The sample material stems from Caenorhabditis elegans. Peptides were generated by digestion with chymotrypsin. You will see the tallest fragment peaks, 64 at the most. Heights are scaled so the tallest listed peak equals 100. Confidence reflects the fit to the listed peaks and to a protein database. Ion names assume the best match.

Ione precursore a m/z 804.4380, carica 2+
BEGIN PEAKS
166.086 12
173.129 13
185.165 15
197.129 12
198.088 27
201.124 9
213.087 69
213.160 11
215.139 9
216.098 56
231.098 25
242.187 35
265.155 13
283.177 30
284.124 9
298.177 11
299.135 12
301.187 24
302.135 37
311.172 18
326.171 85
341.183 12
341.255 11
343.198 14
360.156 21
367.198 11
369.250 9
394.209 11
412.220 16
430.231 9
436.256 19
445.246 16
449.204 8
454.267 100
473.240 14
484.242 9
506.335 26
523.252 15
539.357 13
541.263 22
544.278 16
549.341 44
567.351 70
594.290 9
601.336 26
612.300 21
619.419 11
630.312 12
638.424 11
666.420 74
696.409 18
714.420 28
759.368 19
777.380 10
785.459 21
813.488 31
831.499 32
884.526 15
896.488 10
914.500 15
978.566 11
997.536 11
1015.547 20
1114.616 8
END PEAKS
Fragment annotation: y1 +F = 166.086 | y2 +V = 265.155 | y4 +KL = 506.335 | y5 +L = 619.419 | y7 +PD = 831.499 | y8 +F = 978.566 | b3 +AGS = 216.098 | b5 +LT = 430.231 | b7 +EA = 630.312 | b8 +F = 777.380 | y7-H2O = 813.488 | b3-H2O = 198.088 | b4-H2O = 311.172 | b5-H2O = 412.220 | b6-H2O = 541.263 | b7-H2O = 612.300 | b8-H2O = 759.368 | internal TEA-H2O = 284.124 | internal TEA = 302.135 | internal PDL = 326.171 | internal KLV = 341.255 | internal FPD = 360.156 | internal TEAF = 449.204 | internal PDLK = 454.267 | internal FPDL = 473.240 | internal PDLKL = 567.351 | internal PDLKLV = 666.420
Potential peptides:
1) AGSLTEAFPDLKLVF, 99%
Share of listed intensity explained: 54%; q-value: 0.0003; Protein match: Nucleolar protein 56 (nol-56, Q21276); Species: Caenorhabditis elegans; Observed mass: 1606.861 Da